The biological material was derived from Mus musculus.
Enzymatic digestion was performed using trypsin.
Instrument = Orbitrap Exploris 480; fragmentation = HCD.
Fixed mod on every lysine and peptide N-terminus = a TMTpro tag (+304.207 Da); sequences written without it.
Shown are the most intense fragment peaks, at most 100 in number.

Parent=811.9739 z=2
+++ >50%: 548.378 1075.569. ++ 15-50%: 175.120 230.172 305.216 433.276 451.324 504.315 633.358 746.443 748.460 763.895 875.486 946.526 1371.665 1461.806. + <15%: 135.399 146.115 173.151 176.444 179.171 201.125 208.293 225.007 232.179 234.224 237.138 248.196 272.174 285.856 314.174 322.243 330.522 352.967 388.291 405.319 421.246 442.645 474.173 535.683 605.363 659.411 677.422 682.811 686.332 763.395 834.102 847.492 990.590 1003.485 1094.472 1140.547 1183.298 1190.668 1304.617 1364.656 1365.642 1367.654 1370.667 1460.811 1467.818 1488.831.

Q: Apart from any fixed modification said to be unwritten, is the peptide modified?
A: No reportable modification.

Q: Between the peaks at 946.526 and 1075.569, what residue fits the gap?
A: The gap equals 129.043 and corresponds to glutamate (E), which has a residue mass of 129.043.

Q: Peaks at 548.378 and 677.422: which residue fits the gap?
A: Taking the difference yields 129.044, in agreement with glutamate (E), residue mass 129.043.

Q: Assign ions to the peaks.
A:
451.324	y1
548.378	y2
677.422	y3
748.460	y4
990.590	y6
1190.668	y8
433.276	b1
504.315	b2
633.358	b3
746.443	b4
875.486	b5
946.526	b6
1075.569	b7
659.411	y3-H2O
605.363	a3
847.492	a5
314.174	int AEL
305.216	cleaved tag

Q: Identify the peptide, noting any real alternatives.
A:
1. QAELEAEPK - 0.99